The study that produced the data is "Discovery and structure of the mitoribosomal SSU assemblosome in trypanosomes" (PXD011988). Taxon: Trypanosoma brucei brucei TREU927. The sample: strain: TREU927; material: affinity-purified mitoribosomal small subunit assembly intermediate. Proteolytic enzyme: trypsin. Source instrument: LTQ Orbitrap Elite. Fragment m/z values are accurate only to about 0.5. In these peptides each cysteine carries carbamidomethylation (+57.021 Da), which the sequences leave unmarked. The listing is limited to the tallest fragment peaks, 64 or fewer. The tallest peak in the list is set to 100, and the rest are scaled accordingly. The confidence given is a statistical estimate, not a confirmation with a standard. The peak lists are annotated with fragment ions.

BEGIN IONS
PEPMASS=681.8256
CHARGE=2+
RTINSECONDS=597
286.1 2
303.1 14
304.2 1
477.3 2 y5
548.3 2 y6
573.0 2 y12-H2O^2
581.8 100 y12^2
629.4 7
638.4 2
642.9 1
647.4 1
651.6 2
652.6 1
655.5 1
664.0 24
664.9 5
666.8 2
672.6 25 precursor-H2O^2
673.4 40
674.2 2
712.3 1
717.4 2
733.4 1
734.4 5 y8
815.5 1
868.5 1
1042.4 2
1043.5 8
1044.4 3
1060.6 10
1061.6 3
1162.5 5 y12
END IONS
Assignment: TVPSDESVATSGGR
Confidence: 90%
Chemical formula: C54H91N17O24; Monoisotopic mass: 1361.6423 Da; Mass error: -4.1 ppm; Intensity explained: 50%; Bond coverage: 4 of 13; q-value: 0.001; Protein: Uncharacterized protein (Tb10.70.3940, Q38BP8); Neutral mass: 1361.637 Da; Order taken from the database: T1-V2, P3-E6, S7-V8, T10-R14